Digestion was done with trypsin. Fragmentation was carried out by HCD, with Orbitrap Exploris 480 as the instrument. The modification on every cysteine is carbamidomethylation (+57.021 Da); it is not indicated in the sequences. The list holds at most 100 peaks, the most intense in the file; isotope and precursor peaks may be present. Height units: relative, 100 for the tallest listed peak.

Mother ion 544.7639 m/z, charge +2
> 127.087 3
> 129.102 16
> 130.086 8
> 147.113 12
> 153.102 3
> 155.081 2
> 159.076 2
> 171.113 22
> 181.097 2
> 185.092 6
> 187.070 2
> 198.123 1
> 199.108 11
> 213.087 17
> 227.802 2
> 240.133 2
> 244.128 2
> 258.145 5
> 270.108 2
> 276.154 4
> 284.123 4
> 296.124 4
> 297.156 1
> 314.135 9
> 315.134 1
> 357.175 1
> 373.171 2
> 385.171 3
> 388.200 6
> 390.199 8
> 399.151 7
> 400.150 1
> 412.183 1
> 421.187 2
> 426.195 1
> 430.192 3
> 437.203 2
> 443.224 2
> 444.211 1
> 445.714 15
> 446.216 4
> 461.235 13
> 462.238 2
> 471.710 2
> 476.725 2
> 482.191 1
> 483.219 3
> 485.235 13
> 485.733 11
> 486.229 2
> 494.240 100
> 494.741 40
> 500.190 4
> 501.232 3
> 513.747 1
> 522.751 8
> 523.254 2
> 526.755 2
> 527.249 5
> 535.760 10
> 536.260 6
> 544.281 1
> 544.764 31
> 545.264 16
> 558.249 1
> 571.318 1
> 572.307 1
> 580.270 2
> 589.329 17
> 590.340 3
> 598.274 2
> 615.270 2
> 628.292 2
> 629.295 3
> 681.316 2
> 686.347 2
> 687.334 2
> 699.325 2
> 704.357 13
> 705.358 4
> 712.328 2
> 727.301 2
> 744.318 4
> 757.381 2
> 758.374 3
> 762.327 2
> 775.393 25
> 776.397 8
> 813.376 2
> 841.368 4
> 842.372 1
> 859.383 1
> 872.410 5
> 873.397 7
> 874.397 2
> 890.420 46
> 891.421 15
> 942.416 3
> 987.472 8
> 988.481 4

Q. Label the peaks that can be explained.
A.
- y1 +K, 147.113
- y2 +E, 276.154
- y3 +N, 390.199
- y4 +A, 461.235
- y5 +K, 589.329
- y6 +D, 704.357
- y7 +A, 775.393
- y7^2+, 388.200
- y8 +D, 890.420
- y8^2+, 445.714
- y9 +P, 987.472
- y9^2+, 494.240
- b2 +TP, 199.108
- b3 +D, 314.135
- b4 +A, 385.171
- b6 +DK, 628.292
- b7 +A, 699.325
- b8 +N, 813.376
- b9 +E, 942.416
- b9^2+, 471.710
- y1-H2O, 129.102
- y1-NH3, 130.086
- y2-H2O, 258.145
- y3-NH3, 373.171
- y4-H2O, 443.224
- y4-NH3, 444.211
- y5-H2O, 571.318
- y5-NH3, 572.307
- y6-H2O, 686.347
- y6-NH3, 687.334
- y7-H2O, 757.381
- y8-H2O, 872.410
- y8-NH3, 873.397
- y8-NH3^2+, 437.203
- y9-H2O^2+, 485.235
- b2-H2O, 181.097
- b3-H2O, 296.124
- b5-H2O, 482.191
- b7-H2O, 681.316
- a2, 171.113
- a4, 357.175
- parent-H2O^2+, 535.760
- parent^2+, 544.764
- internal DA-CO, 159.076
- internal PD-CO, 185.092
- internal DA, 187.070
- internal PD, 213.087
- internal DK, 244.128
- internal PDA, 284.123
- internal PDAD, 399.151
- internal DADK, 430.192
- internal PDADK, 527.249
- internal PDAD iso1, 400.150
- y8^2+ iso1, 446.216
- y4 iso1, 462.238
- y9-H2O^2+ iso1, 485.733
- y9^2+ iso1, 494.741
- parent-H2O^2+ iso1, 536.260
- parent^2+ iso1, 545.264
- y6 iso1, 705.358
- y7 iso1, 776.397
- y8-NH3 iso1, 874.397
- y8 iso1, 891.421
- y9 iso1, 988.481

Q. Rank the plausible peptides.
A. TPDADKANEK - 99%

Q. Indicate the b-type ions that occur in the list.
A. b2, b3, b4, b6, b7, b8 and b9.

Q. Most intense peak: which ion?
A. The annotation at m/z 494.240 is y9^2+, which stands for the last 9 residues (PDADKANEK), charge 2+.